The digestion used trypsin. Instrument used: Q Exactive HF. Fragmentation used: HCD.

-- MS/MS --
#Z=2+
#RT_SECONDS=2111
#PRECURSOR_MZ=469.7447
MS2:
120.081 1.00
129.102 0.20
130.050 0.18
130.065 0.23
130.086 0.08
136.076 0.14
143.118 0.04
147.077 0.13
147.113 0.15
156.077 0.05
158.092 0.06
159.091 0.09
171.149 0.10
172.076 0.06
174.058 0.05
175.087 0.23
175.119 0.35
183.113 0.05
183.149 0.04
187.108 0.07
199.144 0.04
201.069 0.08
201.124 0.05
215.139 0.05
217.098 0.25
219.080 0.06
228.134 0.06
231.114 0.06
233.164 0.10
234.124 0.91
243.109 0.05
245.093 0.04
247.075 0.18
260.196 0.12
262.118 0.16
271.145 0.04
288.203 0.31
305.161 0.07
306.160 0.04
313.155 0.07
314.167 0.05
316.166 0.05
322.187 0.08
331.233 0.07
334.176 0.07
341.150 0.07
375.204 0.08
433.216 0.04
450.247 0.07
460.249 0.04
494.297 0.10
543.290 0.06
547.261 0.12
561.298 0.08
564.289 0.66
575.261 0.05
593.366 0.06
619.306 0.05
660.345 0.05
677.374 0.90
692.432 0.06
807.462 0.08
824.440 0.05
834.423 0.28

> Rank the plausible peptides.
NFINQFR
Confidence in the match: near certain, 99%
Lower-ranked matches: n/a

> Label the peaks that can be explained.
{"imm F": 120.081, "y1-NH3": 158.092, "y1": 175.119, "internal-IN": 228.134, "a2": 234.124, "internal-NQ": 243.109, "b2-NH3": 245.093, "b2": 262.118, "y2-NH3": 305.161, "y2": 322.187, "b3": 375.204, "y3-NH3": 433.216, "y3": 450.247, "y4-NH3": 547.261, "y4": 564.289, "y5-NH3": 660.345, "y5": 677.374, "y6": 824.440}

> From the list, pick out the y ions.
y1, y2, y3, y4, y5 and y6.

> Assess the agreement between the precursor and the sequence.
Since the calculated m/z is 469.7458, the error works out to -2.3 ppm.

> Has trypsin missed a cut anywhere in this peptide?
None were missed.